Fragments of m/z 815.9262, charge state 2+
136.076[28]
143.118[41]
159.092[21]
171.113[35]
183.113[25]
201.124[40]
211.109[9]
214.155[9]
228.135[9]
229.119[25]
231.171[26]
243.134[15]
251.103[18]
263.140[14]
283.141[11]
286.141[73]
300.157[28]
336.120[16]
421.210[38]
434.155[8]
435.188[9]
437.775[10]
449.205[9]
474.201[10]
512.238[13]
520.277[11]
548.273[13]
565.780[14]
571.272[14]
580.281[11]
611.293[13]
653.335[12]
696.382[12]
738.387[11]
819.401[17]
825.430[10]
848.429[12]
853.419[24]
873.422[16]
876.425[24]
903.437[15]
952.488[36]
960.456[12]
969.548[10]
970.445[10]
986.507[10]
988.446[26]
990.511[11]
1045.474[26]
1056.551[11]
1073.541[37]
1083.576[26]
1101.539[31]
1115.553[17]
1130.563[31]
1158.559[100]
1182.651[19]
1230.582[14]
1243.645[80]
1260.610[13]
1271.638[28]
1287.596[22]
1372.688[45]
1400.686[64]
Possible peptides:
#1 LGDYVDRGPQGIEVL (confidence 99%)
Elemental formula: C72H115N19O24
Calculated mass: 1629.8362 Da
Intensity explained: 60%
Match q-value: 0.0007
Order taken from the database: L1-G2, D6-R7, P9-Q10, V14-L15
Peak labels: b11 at 1158.559, a12 at 1243.645, b3 at 286.141, b13 at 1400.686, a13 at 1372.688, a2 at 143.118, a4 at 421.210, a10 at 1073.541, b2 at 171.113, a11 at 1130.563, b10 at 1101.539, b12 at 1271.638, imm(Y) at 136.076, GIE internal at 300.157, y10 at 1083.576, y2 at 231.171, b8 at 876.425, y11 at 1182.651, b7 at 819.401, GDY internal at 336.120, b11-NH3(2+) at 571.272, b5 at 548.273, a8 at 848.429, a5 at 520.277, GPQ internal at 283.141, b4 at 449.205, GDYV internal at 435.188

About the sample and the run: The sample was obtained from Caenorhabditis elegans. Experimental condition: strain: syp-4::ha(ie29); gfp::cosa-1(meIs8); genotype: HA-tagged SYP-4, GFP-tagged COSA-1; material: meiotic nuclei from germline; time: young adult (48 hours after L1); medium: peptone-enriched nematode growth medium with E. coli OP50; treatment: bait: anti-HA antibody (SYP-4::HA); extract: anti-HA immunoprecipitation, in-gel digestion. Protease used: chymotrypsin.